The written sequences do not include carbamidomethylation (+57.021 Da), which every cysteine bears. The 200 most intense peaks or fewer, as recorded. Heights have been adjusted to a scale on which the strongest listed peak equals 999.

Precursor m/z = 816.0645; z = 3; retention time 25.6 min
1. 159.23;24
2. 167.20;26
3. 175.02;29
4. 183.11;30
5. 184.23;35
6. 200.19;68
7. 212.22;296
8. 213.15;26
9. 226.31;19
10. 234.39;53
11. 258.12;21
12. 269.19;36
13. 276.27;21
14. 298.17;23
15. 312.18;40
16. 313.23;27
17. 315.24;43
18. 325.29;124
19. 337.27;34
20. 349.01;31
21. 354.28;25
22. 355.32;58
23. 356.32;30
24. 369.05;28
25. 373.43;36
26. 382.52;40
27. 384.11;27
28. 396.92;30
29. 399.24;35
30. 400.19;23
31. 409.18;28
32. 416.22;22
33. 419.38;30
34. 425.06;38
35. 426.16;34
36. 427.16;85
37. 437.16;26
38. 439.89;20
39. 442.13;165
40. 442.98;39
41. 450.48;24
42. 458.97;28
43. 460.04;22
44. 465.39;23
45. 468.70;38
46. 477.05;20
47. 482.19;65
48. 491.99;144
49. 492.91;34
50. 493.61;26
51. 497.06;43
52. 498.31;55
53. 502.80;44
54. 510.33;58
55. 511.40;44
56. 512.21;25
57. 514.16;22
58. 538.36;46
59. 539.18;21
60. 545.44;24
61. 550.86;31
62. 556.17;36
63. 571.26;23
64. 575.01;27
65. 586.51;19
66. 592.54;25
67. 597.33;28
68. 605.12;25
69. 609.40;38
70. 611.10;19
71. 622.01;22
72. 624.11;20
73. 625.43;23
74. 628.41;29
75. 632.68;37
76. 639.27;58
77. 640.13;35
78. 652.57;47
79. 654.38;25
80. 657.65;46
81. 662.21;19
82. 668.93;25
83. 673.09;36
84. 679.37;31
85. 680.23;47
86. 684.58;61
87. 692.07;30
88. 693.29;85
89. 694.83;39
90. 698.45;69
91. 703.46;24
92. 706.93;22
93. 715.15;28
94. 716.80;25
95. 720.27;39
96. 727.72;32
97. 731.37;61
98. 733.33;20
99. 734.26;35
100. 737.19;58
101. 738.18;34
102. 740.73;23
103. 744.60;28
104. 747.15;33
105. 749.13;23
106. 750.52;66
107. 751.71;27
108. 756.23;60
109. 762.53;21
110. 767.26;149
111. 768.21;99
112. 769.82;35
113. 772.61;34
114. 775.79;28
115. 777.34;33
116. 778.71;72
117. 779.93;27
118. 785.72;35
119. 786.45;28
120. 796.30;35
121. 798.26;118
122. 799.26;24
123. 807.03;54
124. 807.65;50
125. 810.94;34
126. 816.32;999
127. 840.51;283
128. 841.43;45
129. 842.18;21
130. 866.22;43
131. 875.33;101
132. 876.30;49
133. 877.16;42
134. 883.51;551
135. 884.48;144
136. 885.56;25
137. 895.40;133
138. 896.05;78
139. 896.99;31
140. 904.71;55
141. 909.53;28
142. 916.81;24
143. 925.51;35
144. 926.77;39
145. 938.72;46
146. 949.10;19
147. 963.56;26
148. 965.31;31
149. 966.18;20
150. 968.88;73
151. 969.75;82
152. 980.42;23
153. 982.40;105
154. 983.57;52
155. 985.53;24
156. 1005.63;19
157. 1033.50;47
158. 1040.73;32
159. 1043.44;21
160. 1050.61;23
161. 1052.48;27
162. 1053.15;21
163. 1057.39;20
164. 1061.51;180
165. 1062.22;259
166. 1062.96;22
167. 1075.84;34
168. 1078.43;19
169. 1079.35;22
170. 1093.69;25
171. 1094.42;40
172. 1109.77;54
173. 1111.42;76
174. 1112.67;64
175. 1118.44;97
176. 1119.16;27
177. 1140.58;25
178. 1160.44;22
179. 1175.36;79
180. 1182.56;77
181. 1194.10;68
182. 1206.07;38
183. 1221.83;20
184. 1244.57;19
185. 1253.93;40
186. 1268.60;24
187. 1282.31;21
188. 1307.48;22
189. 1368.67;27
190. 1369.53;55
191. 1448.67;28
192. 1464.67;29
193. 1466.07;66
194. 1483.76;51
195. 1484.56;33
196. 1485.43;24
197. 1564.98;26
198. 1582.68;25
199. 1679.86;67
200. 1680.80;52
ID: PNIGQEQPVDDAAEVPQREPEK - firm
PTMs: none
Precursor error: -2.3 ppm
Intensity explained: 29%
Bonds covered: 14 of 21
Source protein: Protein OS-9 (OS9, Q13438)
Species: Homo sapiens
Precursor neutral mass: 2445.172 Da
Stretches of unproven order: P1-N2, D11-A12, Q17-K22
Fragment ions:
m/z 883.51: y7
m/z 212.22: b2
m/z 840.51: y15²⁺
m/z 1061.51: y19²⁺
m/z 442.13: y7²⁺
m/z 767.26: b7
m/z 884.48: y7 isotope
m/z 895.40: b17²⁺ or y16-H2O²⁺
m/z 325.29: b3
m/z 982.40: y8
m/z 1118.44: y20²⁺
m/z 1182.56: y10
m/z 1111.42: y9
m/z 968.88: y17²⁺
m/z 1679.86: y15
m/z 639.27: b6
m/z 510.33: b5
m/z 904.71: y16²⁺
m/z 983.57: y8 isotope
m/z 1680.80: y15 isotope
m/z 1483.76: y13
m/z 1033.50: y18²⁺
m/z 1464.67: b14
m/z 786.45: y6
m/z 1368.67: y12
m/z 963.56: b9
m/z 1582.68: y14
m/z 1078.43: b10

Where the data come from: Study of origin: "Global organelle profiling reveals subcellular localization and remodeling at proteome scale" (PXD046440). Species in the dataset: Homo sapiens and Human coronavirus OC43. Recorded for this sample: strain: HEK293; material: cells. Protease for the digest: trypsin. Instrument and fragmentation method: Orbitrap Fusion Lumos, HCD. The fragment scans are low resolution (about ±0.5 m/z).